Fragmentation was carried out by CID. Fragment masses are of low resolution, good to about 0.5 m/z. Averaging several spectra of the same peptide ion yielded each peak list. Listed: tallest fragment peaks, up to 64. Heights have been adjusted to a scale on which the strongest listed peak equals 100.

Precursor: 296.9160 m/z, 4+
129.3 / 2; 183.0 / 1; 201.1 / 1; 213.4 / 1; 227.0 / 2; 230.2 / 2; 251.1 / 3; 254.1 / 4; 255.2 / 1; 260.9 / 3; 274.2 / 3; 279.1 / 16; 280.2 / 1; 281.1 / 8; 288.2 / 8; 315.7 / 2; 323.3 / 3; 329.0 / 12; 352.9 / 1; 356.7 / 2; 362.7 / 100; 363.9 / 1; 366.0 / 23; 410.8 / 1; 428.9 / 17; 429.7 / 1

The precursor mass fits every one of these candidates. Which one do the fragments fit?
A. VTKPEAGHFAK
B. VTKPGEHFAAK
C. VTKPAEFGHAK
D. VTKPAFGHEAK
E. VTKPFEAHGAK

A, that is, VTKPEAGHFAK. b and y ion matches: 12 for A, 7 for B, 9 for C, 9 for D and 7 for E.

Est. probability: 0.99
Peaks accounted for: 315.7 = y6^2+; 428.9 = y8^2+; 362.7 = y10^3+; 329.0 = y9^3+ or b3